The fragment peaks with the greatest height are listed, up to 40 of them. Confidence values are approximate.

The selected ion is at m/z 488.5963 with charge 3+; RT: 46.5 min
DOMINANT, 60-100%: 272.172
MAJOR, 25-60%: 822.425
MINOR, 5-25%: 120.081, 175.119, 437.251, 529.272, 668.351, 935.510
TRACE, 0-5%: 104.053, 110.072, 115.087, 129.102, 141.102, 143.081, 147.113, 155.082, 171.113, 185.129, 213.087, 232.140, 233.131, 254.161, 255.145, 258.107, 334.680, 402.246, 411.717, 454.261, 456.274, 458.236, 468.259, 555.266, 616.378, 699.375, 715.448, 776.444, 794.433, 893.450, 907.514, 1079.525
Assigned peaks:
175.119: y1
272.172: y2
458.236: y4
529.272: y5
699.375: y7
456.274: b3
668.351: b5
334.680: b5²⁺
822.425: b7
411.717: b7²⁺
935.510: b8
468.259: b8²⁺
254.161: y2-H2O
255.145: y2-NH3
893.450: y9-H2O
794.433: a7
907.514: a8
115.087: AA-CO internal
143.081: AA internal
155.082: PG internal
171.113: GL internal
185.129: LA internal
213.087: PD internal
258.107: AAD internal
555.266: WRPD internal
Top candidate: LWRPDPGLAADPR, probability 0.99
Modified residues: none | Molecular formula: C66H102N20O18 | Monoisotopic mass: 1462.7681 Da | Bond coverage: 8 of 12 | Source protein: Thiamine pyrophosphate enzyme TPP binding domain protein (Pden_0633, A1AZQ1) | Location: 307-319 | Taxon: Paracoccus denitrificans

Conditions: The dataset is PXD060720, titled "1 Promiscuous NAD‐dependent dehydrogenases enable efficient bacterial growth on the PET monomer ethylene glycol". The sample comes from Paracoccus denitrificans SD1. Protease for the digest: trypsin. Spectra from Orbitrap Exploris 480, fragmentation method HCD.